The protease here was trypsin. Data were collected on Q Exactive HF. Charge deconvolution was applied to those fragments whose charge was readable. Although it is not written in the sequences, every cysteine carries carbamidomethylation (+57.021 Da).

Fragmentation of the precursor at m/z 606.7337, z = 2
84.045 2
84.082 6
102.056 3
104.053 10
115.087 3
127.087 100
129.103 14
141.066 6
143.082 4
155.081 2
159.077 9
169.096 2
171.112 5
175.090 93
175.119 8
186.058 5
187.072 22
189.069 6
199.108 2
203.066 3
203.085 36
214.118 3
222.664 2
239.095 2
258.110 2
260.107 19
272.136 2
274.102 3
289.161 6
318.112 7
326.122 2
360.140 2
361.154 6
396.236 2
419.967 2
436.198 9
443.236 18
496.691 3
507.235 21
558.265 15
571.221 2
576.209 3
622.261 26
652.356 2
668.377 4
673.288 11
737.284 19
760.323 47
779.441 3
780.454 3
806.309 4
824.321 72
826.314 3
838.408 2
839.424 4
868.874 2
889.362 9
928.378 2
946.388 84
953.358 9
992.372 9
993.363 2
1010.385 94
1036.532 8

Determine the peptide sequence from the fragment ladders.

At charge 2+, a precursor m/z of 606.7337 gives a neutral mass of 1211.453 Da.

The y ladder begins at 19.018 (water plus a proton) and is read from the C-terminus:
y1 175.119: +156.101 = R
y2 289.161: +114.042 = N
y3 436.198: +147.037 = M(+15.99)
y4 507.235: +71.037 = A
y5 622.261: +115.026 = D
y6 737.284: +115.023 = D
y7 824.321: +87.037 = S
y8 953.358: +129.037 = E
y9 1010.385: +57.027 = G
Mass difference, last y ion to MH+: 202.08 = a gap consistent with A + M, or D + S

We read the b series from the N-terminus, starting from a proton (1.007):
b2 203.085: +202.078 = a gap consistent with A + M, or D + S, or T + T
b3 260.107: +57.022 = G

So far the sequence reads [202.078 Da]GESDDAM(+15.99)NR, with masses in place of the unread parts.

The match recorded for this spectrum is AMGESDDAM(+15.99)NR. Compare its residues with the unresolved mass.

202.078 Da is AM, whose residues add up to 202.078.
The peptide's calculated mass is 1211.455 Da.

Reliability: near certain
Marked peaks: 175.119 is y1; 289.161 is y2; 436.198 is y3; 507.235 is y4; 622.261 is y5; 737.284 is y6; 824.321 is y7; 953.358 is y8; 1010.385 is y9; 571.221 is y10²⁺; 203.085 is b2; 260.107 is b3; 272.136 is y2-NH3; 443.236 is y4-CH4SO; 558.265 is y5-CH4SO; 673.288 is y6-CH4SO; 360.140 is y6-H2O²⁺; 760.323 is y7-CH4SO; 806.309 is y7-H2O; 889.362 is y8-CH4SO; 946.388 is y9-CH4SO; 992.372 is y9-H2O; 993.363 is y9-NH3; 496.691 is y9-H2O²⁺; 175.090 is a2; 159.077 is internal-GE-CO; 187.072 is internal-GE; 189.069 is internal-MG; 203.066 is internal-SD; 274.102 is internal-GES; 318.112 is internal-MGE; 84.045 is E-H2O immonium; 102.056 is E immonium; 104.053 is M immonium